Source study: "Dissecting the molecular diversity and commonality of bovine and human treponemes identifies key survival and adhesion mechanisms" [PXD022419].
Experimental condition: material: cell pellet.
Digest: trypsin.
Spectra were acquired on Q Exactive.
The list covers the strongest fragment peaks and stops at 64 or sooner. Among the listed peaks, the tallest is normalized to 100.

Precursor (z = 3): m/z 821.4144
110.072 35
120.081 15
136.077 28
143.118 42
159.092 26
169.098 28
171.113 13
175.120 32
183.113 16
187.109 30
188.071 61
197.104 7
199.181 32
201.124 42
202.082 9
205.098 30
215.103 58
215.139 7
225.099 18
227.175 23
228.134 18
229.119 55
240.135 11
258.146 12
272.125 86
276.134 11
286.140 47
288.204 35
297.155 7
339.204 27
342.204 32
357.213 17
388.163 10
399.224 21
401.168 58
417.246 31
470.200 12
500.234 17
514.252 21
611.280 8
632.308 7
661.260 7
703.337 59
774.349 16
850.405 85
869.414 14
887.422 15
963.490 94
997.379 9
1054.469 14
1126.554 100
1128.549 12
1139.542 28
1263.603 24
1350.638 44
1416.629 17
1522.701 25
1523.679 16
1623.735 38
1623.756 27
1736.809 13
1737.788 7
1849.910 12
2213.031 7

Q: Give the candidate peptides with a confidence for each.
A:
1. VDGIDIIITGDSHYLFGNDELR 0.99

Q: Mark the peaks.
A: 110.072 = immonium H; 120.081 = immonium F; 136.077 = immonium Y; 143.118 = int. GI-CO; 171.113 = int. GI; 175.120 = y1; 187.109 = a2; 197.104 = int. SH-CO; 199.181 = int. II-CO; 201.124 = int. ID-CO; 205.098 = int. FG; 215.103 = b2; 215.139 = int. IT; 225.099 = int. SH; 227.175 = int. II; 229.119 = int. ID; 272.125 = b3; 286.140 = int. DGI; 288.204 = y2; 342.204 = int. IDI; 388.163 = int. SHY; 399.224 = int. GIDI; 401.168 = int. DGID; 417.246 = y3; 500.234 = b5; 632.308 = y10²⁺; 703.337 = y6; 850.405 = y7; 963.490 = y8; 1126.554 = y9; 1263.603 = y10; 1350.638 = y11; 1522.701 = y13; 1623.735 = y14; 1736.809 = y15; 1849.910 = y16

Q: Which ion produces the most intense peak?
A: At m/z 1126.554 the ion is y9, which denotes the last 9 residues (YLFGNDELR), charge 1+.

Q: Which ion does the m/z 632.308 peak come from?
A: m/z 632.308 is y10²⁺: the last 10 residues (HYLFGNDELR), charge 2+.

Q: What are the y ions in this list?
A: y1, y2, y3, y6, y7, y8, y9, y10, y11, y13, y14, y15 and y16.

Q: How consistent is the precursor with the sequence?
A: The expected m/z is 821.4114, making the error +3.6 ppm.